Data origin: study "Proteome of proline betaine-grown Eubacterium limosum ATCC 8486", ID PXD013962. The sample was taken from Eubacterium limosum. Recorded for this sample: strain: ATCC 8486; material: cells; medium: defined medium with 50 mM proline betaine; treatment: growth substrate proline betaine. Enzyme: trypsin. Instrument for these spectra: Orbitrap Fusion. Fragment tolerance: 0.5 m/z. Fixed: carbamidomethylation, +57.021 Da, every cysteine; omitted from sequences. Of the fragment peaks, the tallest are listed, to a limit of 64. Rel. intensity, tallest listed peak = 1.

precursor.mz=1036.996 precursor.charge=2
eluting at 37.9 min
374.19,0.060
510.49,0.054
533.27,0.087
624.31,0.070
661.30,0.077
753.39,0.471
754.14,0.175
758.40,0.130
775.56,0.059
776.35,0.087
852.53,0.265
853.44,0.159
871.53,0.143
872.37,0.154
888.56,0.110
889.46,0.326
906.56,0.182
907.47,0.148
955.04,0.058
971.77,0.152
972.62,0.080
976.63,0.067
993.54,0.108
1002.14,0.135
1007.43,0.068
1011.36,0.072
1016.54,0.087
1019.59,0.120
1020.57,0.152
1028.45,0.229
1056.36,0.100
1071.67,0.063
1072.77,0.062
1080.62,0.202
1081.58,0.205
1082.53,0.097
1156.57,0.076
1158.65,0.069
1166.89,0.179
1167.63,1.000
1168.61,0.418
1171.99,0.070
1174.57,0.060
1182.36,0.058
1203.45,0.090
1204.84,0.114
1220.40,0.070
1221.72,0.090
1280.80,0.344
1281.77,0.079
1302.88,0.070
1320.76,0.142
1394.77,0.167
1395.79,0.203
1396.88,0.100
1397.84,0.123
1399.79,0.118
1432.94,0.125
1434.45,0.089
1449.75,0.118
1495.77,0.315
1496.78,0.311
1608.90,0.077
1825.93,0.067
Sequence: FGMELTNISDIVENSEFK (confidence 0.99)
PTMs: none | Chemical formula: C91H141N21O32S | Matched intensity: 56% | Bond coverage: 10 of 17 | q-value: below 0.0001 | Source protein: Aspartate--tRNA ligase (aspS, A0AAC9QTV8) | Organism: Eubacterium limosum | Measured neutral mass: 2071.977 Da | Order taken from the database: F1-E4, D10-I11, S15-K18
Peak labels: 1167.63 = y(10), 753.39 = y(6), 1168.61 = y(10) iso1, 1280.80 = y(11), 889.46 = b(8)-NH3, 1495.77 = y(13), 1496.78 = y(13) iso1, 852.53 = y(7), 1080.62 = y(9), 906.56 = b(8), 1394.77 = y(12), 853.44 = y(7) iso1, 1320.76 = b(12), 1449.75 = b(13), 888.56 = b(8)-H2O, 993.54 = b(9), 1221.72 = b(11), 776.35 = b(7)-NH3, 1281.77 = y(11) iso1, 1608.90 = y(14), 661.30 = b(6)-H2O, 624.31 = y(5), 1302.88 = b(12)-H2O, 976.63 = b(9)-NH3, 775.56 = b(7)-H2O, 510.49 = y(4)